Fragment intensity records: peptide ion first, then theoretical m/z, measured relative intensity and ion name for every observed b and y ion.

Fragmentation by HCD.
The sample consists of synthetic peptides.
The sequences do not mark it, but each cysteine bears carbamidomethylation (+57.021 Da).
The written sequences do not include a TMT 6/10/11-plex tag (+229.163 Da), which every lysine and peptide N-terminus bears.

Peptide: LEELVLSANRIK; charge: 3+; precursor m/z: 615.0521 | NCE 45
323.23 3 y_3++
343.25 20 b_1+
376.28 59 y_1+
380.26 2 y_4++
459.29 3 y_6++
472.30 33 b_2+
489.36 32 y_2+
515.83 3 y_7++
565.37 4 y_8++
601.34 100 b_3+
621.91 6 y_9++
677.90 8 b_10++
686.43 23 y_10++
714.42 93 b_4+
750.95 10 y_11++
759.50 3 y_4+
813.49 59 b_5+
830.54 6 y_5+
917.57 20 y_6+
926.58 11 b_6+
1013.61 20 b_7+
1030.66 29 y_7+
1084.65 4 b_8+
1129.73 20 y_8+
1198.69 5 b_9+
1242.81 8 y_9+
1371.85 5 y_10+
1500.89 3 y_11+

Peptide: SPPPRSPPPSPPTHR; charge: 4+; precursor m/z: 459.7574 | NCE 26
175.12 4 y_1+
255.64 5 y_4++
304.17 62 y_5++
312.18 1 y_2+
413.23 5 y_3+
414.26 3 b_2+
426.25 9 b_6++
474.78 10 b_7++
493.26 2 y_9++
510.28 59 y_4+
523.30 4 b_8++
571.83 1 b_9++
607.33 38 y_5+
615.35 100 b_10++
694.36 8 y_6+
791.42 2 y_7+

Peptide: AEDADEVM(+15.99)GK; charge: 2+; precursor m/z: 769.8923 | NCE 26
301.21 17 b_1+
376.28 11 y_1+
430.25 20 b_2+
433.30 16 y_2+
545.28 100 b_3+
580.33 16 y_3+
616.31 14 b_4+
679.40 14 y_4+
731.34 67 b_5+
808.44 45 y_5+
860.38 12 b_6+
923.47 7 y_6+
959.45 13 b_7+
994.51 58 y_7+
1106.49 11 b_8+
1109.53 12 y_8+
1238.58 7 y_9+

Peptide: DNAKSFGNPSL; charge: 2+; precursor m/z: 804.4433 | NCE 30
219.13 6 y_2+
316.19 33 y_3+
345.20 18 b_1+
430.23 1 y_4+
459.24 5 b_2+
487.79 8 b_5++
530.28 4 b_3+
561.32 13 b_6++
589.83 14 b_7++
646.85 100 b_8++
695.38 10 b_9++
738.90 20 b_10++
887.54 4 b_4+
974.57 2 b_5+
1078.61 1 y_8+
1121.64 2 b_6+
1178.66 2 b_7+
1263.69 3 y_10+
1292.70 9 b_8+

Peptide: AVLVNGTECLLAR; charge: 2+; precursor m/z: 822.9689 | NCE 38
175.12 44 y_1+
246.16 9 y_2+
301.21 100 b_1+
359.24 8 y_3+
400.28 89 b_2+
472.32 8 y_4+
513.36 81 b_3+
612.43 40 b_4+
632.35 29 y_5+
726.47 20 b_5+
761.40 6 y_6+
783.49 11 b_6+
862.45 4 y_7+
884.54 9 b_7+
919.47 19 y_8+
1013.58 17 b_8+
1033.51 35 y_9+
1132.58 31 y_10+
1173.61 14 b_9+
1245.66 38 y_11+
1286.70 6 b_10+
1344.73 30 y_12+
1399.78 4 b_11+